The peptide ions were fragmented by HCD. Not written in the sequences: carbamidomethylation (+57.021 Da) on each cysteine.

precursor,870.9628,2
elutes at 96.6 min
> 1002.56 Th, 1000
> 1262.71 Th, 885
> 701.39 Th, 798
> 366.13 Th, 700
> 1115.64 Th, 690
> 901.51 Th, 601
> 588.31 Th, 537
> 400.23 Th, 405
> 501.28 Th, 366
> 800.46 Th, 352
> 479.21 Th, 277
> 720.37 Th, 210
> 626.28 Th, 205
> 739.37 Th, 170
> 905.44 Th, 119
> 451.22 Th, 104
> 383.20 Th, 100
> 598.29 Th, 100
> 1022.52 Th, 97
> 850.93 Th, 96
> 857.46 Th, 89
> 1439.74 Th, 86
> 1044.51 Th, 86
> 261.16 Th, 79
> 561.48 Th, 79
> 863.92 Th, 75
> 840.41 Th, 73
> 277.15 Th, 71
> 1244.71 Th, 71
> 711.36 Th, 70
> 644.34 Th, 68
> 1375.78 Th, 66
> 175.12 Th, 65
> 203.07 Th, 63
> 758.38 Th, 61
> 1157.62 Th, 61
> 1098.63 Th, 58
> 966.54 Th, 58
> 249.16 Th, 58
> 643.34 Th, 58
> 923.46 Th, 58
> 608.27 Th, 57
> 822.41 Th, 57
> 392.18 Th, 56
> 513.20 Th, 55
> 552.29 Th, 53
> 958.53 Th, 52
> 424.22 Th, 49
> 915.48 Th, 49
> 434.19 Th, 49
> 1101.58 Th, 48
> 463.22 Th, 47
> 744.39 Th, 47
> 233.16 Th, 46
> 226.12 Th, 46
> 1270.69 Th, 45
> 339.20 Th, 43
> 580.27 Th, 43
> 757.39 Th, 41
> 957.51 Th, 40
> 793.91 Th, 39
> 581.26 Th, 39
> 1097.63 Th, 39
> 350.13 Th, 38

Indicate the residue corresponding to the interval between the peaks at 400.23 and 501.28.
That is a gap of 101.05, so it matches threonine (T) (residue mass 101.05).

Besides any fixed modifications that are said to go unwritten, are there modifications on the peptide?
Negative.

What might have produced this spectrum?
SDYIFLTTVLSTPQR, secure, 99%

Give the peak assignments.
175.12 -> y1, 203.07 -> b2, 226.12 -> int. PQ, 233.16 -> int. IF-CO, 249.16 -> int. YI-CO, 261.16 -> int. IF, 277.15 -> int. YI, 366.13 -> b3, 383.20 -> y3-NH3, 392.18 -> int. DYI, 400.23 -> y3, 424.22 -> int. YIF, 451.22 -> a4, 479.21 -> b4, 501.28 -> y4, 588.31 -> y5, 598.29 -> a5, 608.27 -> b5-H2O, 626.28 -> b5, 701.39 -> y6, 739.37 -> b6, 800.46 -> y7, 822.41 -> b7-H2O, 840.41 -> b7, 901.51 -> y8, 923.46 -> b8-H2O, 1002.56 -> y9, 1022.52 -> b9-H2O, 1097.63 -> y10-H2O, 1115.64 -> y10, 1244.71 -> y11-H2O, 1262.71 -> y11